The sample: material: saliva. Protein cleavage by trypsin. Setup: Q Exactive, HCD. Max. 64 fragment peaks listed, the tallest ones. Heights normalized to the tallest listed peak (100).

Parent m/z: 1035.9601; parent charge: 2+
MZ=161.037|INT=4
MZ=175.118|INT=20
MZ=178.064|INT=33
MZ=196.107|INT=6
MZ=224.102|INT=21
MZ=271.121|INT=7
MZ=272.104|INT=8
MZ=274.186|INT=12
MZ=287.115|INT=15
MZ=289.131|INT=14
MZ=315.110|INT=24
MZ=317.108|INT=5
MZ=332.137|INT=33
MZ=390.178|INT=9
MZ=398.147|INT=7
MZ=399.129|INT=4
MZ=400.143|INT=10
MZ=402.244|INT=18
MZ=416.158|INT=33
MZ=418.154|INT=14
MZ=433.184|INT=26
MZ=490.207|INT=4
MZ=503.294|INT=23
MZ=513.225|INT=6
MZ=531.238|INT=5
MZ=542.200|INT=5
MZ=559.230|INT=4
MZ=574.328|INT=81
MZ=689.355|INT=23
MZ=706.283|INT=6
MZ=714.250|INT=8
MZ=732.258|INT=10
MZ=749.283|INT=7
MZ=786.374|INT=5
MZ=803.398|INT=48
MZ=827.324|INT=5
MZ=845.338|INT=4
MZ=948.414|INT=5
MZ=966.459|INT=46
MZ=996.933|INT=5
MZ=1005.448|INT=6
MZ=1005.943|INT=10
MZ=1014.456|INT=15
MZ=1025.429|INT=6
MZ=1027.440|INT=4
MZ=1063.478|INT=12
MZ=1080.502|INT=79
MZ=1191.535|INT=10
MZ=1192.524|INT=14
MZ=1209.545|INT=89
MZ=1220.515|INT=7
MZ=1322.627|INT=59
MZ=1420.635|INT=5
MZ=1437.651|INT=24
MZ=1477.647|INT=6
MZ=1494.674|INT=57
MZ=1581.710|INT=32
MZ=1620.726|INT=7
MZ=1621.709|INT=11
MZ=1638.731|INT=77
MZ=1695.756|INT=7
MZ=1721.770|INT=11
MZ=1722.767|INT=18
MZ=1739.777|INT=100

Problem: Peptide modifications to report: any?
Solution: Yes. Modification entry: carbamidomethylation on C1 and carbamylation on K2.

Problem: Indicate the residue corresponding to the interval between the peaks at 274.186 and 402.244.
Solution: Peak-to-peak difference 128.058; matches glutamine (Q), residue mass 128.059.

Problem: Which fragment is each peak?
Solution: 175.118 -> y1, 274.186 -> y2, 402.244 -> y3, 503.294 -> y4, 574.328 -> y5, 689.355 -> y6, 803.398 -> y7, 966.459 -> y8, 1080.502 -> y9, 1209.545 -> y10, 1322.627 -> y11, 1437.651 -> y12, 1494.674 -> y13, 1581.710 -> y14, 1638.731 -> y15, 1739.777 -> y16, 332.137 -> b2, 433.184 -> b3, 490.207 -> b4, 749.283 -> b7, 786.374 -> y7-17, 1063.478 -> y9-17, 1191.535 -> y10-18, 1192.524 -> y10-17, 1420.635 -> y12-17, 1477.647 -> y13-17, 1620.726 -> y15-18, 1621.709 -> y15-17, 1721.770 -> y16-18, 315.110 -> b2-17, 416.158 -> b3-17, 559.230 -> b5-18, 732.258 -> b7-17, 845.338 -> b8-17, 1027.440 -> precursor-17^2, 317.108 -> internal GSGD, 1722.767 -> y16-18 iso1

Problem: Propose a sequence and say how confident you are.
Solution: C(cam)K(carb)TGSGDIENYNDATQVR 90%

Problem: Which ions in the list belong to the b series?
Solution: b2, b3, b4 and b7.

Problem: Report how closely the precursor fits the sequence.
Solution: Theoretical m/z 1035.9609; mass error -0.8 ppm.

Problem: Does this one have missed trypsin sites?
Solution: No.